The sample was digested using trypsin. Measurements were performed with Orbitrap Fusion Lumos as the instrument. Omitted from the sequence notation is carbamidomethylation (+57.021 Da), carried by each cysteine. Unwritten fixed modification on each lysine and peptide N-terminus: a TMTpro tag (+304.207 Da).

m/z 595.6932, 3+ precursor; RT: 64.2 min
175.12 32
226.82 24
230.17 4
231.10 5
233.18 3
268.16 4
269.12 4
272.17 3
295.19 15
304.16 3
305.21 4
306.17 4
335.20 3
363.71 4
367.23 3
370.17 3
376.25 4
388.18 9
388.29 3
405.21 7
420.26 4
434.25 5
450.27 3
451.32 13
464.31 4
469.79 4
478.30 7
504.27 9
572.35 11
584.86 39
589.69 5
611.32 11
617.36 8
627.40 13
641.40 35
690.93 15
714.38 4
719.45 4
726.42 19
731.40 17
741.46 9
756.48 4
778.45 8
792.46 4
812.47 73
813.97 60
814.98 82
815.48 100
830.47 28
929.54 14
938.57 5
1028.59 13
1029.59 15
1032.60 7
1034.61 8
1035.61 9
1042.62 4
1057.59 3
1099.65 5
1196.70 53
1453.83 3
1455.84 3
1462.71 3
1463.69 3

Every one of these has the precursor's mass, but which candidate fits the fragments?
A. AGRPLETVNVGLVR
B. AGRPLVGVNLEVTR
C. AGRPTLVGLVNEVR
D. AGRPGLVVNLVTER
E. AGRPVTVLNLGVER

D.

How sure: 0.99
Labelled peaks: y1 (175.12), int(TE) (231.10), int(PGL) (268.16), b3^2 (295.19), y2 (304.16), intact tag (305.21), b4-NH3^2 (335.20), b5-NH3^2 (363.71), int(PGLV) (367.23), b1 (376.25), y3-NH3 (388.18), y3 (405.21), b6-NH3^2 (420.26), b7-NH3^2 (469.79), b7^2 (478.30), y4 (504.27), b3-NH3 (572.35), b9^2 (584.86), precursor-H2O^3 (589.69), y5 (617.36), b10^2 (641.40), b11^2 (690.93), y6-NH3 (714.38), b5-NH3 (726.42), y6 (731.40), b12^2 (741.46), y7 (830.47), y8 (929.54), b7-NH3 (938.57), y9 (1042.62), y10 (1099.65), y11 (1196.70)